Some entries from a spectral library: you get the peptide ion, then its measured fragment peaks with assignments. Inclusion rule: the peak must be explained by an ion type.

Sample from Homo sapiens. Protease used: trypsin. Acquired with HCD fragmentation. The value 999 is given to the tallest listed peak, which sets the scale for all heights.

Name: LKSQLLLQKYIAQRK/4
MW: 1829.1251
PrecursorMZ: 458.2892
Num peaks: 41
129.103 676 y1-H2O
136.076 42 Y immonium
216.098 207 SQ internal
242.151 58 QL internal
242.187 127 b2
251.659 37 y4++
285.685 82 b5++
329.183 93 SQL internal
342.228 39 b6++
383.237 84 y9+++
420.930 44 y10+++
430.018 69 y14++++
430.270 55 y14++++ iso1
431.275 78 y3
440.251 35 b4-NH3
442.266 29 SQLL internal
453.784 157 y7++
454.036 209 p-NH3++++
454.284 302 b8-NH3++
501.310 41 y12+++
502.311 276 y4
509.300 203 y8-NH3++
517.809 306 y8++
530.324 425 y13+++
530.658 687 y13+++ iso1
553.342 50 b5-NH3
565.837 47 y9-NH3++
570.363 348 b5
573.022 226 y14+++
573.356 426 y14+++ iso1
574.352 999 y9++
608.378 57 b10++
615.396 127 y5
630.894 398 y10++
666.421 31 b6-NH3
683.450 127 b6
687.437 298 y11++
687.937 354 y11++ iso1
778.457 162 y6
794.986 39 y13++
906.547 80 y7
Assignment confidence: high

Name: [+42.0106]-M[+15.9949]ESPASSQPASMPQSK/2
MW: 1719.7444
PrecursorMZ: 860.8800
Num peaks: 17
129.102 98 y1-H2O
147.112 91 y1
190.053 850 b1
226.119 87 QP internal
234.145 212 y2
256.129 236 SPA internal
319.096 291 b2
388.120 95 b3-H2O
406.129 307 b3
459.256 999 y4
471.220 192 PASSQ internal
503.178 71 b4
590.293 114 y5
677.336 88 y6
845.416 756 y8
1147.549 140 y11
1315.633 383 y13
Assignment confidence: high

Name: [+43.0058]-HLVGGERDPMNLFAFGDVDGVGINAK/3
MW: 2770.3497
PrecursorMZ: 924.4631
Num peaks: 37
120.080 562 F immonium
129.102 520 y1-H2O
147.112 240 y1
153.077 538 a1
181.071 909 b1
200.139 132 y2-H2O
218.149 180 y2
228.133 122 NL internal
294.155 999 b2
315.165 202 y3-NH3
320.123 138 FGD internal
332.192 563 y3
393.224 185 b3
445.275 214 y4
494.234 102 b9-NH3++
502.296 571 y5
568.266 122 b10++
616.775 540 b11-NH3++
625.288 609 b11++
658.386 592 y7
673.317 308 b12-NH3++
681.831 255 b12++
773.413 300 y8
872.482 251 y9
890.410 113 b8-NH3
907.433 131 b8
987.516 117 y10
1044.528 490 y11
1118.502 101 b10-NH3
1190.064 120 y23++
1191.595 326 y12
1232.542 145 b11-NH3
1239.599 104 y24++
1249.569 136 b11
1262.636 247 y13
1362.659 108 b12
1409.699 120 y14
Assignment confidence: high

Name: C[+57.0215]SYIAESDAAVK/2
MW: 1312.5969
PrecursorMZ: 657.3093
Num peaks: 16
129.103 456 y1-H2O
130.087 91 y1-NH3
133.043 145 a1
136.076 589 Y immonium
147.113 317 y1
220.076 154 a2
230.060 113 b2-H2O
246.181 141 y2
248.072 574 b2
393.122 539 b3-H2O
411.132 572 b3
590.315 147 y6
719.360 155 y7
790.398 999 y8
903.477 397 y9
1066.534 372 y10
Assignment confidence: high